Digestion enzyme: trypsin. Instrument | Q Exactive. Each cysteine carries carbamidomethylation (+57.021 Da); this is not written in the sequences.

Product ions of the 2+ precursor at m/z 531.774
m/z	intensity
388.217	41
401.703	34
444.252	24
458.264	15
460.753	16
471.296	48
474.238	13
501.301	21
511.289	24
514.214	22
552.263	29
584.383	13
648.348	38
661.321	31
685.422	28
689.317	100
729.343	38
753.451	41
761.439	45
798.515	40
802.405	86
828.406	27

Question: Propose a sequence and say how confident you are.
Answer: DWIHHLLE [high, 99%]

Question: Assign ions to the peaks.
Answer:
mz,ion
511.289,y(4)
648.348,y(5) +H
761.439,y(6) +I
552.263,b(4)
689.317,b(5) +H
802.405,b(6) +L
401.703,b(6)^2
661.321,a(5)

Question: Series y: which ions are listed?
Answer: y4, y5 and y6.

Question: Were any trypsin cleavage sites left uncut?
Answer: No missed sites.

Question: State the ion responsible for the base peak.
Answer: That's b(5) at m/z 689.317, in other words the first 5 residues (DWIHH), charge 1+.